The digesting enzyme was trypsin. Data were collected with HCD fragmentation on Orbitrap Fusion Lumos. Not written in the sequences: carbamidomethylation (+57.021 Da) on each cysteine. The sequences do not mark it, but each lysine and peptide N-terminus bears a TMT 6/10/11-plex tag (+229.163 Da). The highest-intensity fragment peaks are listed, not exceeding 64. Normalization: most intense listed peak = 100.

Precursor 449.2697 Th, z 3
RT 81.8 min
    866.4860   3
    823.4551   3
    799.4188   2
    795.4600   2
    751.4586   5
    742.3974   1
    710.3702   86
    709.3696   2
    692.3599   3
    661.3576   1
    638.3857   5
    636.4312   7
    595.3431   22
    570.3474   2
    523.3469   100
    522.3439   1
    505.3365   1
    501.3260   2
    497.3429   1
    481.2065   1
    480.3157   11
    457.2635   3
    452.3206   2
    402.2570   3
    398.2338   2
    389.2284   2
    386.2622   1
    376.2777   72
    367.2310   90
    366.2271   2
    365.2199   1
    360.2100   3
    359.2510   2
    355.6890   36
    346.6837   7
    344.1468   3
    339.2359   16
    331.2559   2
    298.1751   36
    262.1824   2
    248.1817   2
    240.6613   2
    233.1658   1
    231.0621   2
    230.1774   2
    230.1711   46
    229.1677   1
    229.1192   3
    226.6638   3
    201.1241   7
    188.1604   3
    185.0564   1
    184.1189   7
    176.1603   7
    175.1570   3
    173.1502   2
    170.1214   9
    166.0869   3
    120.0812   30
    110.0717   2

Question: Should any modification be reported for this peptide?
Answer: No modification to report.

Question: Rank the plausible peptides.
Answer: HIDDIFK [99%]

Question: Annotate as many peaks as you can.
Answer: 376.2777 = y1 +K, 523.3469 = y2 +F, 636.4312 = y3 +I, 751.4586 = y4 +D, 866.4860 = y5 +D, 367.2310 = b1 +H, 184.1189 = b1 2+, 480.3157 = b2 +I, 240.6613 = b2 2+, 595.3431 = b3 +D, 298.1751 = b3 2+, 710.3702 = b4 +D, 355.6890 = b4 2+, 823.4551 = b5 +I, 359.2510 = y1-NH3, 505.3365 = y2-H2O, 692.3599 = b4-H2O, 346.6837 = b4-H2O 2+, 339.2359 = a1, 452.3206 = a2, 795.4600 = a5, 201.1241 = int(ID-CO), 229.1192 = int(ID), 231.0621 = int(DD), 344.1468 = int(IDD), 110.0717 = immonium H, 120.0812 = immonium F, 230.1711 = whole tag

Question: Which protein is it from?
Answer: Adenylosuccinate lyase (Dhaf_4928, B8G0I6), residues 421 to 427.

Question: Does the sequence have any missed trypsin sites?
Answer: It has none.

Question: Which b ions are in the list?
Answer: b1, b2, b3, b4 and b5.